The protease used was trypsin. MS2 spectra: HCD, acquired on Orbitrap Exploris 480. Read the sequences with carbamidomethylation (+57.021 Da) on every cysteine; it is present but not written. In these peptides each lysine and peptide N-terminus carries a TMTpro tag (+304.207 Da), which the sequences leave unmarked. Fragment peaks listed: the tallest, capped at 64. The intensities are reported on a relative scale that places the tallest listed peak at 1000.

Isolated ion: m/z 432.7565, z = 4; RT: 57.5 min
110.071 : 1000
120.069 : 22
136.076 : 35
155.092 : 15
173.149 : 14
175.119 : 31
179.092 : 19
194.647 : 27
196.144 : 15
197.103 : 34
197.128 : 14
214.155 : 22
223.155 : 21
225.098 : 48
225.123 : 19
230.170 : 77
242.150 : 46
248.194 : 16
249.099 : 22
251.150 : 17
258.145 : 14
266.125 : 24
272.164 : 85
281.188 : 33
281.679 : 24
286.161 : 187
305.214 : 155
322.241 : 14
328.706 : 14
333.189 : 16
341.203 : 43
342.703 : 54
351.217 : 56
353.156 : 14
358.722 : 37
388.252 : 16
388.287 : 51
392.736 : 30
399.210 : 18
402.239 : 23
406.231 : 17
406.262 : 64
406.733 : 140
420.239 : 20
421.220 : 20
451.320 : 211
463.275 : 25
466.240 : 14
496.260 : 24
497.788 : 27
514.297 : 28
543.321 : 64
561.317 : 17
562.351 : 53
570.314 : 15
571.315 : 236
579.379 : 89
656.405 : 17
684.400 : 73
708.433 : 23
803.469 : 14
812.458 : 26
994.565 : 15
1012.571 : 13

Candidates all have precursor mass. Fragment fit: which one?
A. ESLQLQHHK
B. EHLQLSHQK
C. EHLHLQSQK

B - EHLQLSHQK. Matches among the b and y ions: 1 for A, 13 for B and 6 for C.

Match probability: 99%
Peak assignments: immonium H (110.071), internal SH-CO (197.103), internal LQ-CO (214.155), internal HL-CO (223.155), internal SH (225.098), internal LQ (242.150), internal HL (251.150), internal HQ (266.125), y2-NH3++ (281.679), b2++ (286.161), whole tag (305.214), b3++ (342.703), internal SHQ (353.156), y3++ (358.722), y4++ (402.239), a1 (406.262), b4++ (406.733), y1 (451.320), b5++ (463.275), internal QLSH (466.240), b6-H2O++ (497.788), y6-NH3++ (514.297), a2 (543.321), y2-NH3 (562.351), b2 (571.315), y2 (579.379), a3 (656.405), b3 (684.400), y4 (803.469), b4 (812.458), b6-H2O (994.565), b6 (1012.571)